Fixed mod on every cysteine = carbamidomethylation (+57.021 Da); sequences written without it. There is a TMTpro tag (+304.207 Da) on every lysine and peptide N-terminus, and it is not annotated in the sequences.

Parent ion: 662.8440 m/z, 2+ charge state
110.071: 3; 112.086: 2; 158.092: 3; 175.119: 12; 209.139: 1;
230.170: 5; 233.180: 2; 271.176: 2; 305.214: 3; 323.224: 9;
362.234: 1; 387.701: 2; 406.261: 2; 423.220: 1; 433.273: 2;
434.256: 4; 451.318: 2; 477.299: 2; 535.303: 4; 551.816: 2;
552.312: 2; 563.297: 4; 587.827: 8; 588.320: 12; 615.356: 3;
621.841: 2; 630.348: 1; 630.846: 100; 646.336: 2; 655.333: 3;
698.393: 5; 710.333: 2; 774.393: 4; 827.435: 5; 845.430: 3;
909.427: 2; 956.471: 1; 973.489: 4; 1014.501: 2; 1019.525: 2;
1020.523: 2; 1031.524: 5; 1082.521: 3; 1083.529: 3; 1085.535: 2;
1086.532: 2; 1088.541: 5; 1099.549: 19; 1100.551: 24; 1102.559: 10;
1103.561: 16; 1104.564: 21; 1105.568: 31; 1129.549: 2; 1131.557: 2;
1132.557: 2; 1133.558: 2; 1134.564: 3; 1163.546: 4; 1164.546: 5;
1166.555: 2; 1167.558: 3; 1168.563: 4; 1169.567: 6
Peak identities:
y1 +R 175.119
y5 615.356
b1 +E 434.256
b2 +E 563.297
b3 +M[Oxidation] 710.333
b5 +QA 909.427
y1-NH3 158.092
y2-NH3 271.176
y6-CH4SO 698.393
y7-CH4SO 827.435
b3-CH4SO 646.336
b4-CH4SO 774.393
b5-CH4SO 845.430
b6-CH4SO 973.489
b7-H2O 1132.557
a1 406.261
a2 535.303
prec-CH4SO^2+ 630.846
imm. R-NH3 112.086
intact tag 305.214
b7-H2O isotope 1133.558
b7-H2O 2nd isotope 1134.564
Sequences that fit:
1) EEM[Oxidation]QAQLR, probable
Explained intensity: 43%
Backbone bonds with an ion: 5 of 7
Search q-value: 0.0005
Protein: SUN domain-containing protein 2 (SUN2, Q9UH99)
Neutral mass: 1323.673 Da

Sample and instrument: The sample material stems from Homo sapiens. Protease used: trypsin. Data were collected with HCD fragmentation on Orbitrap Exploris 480.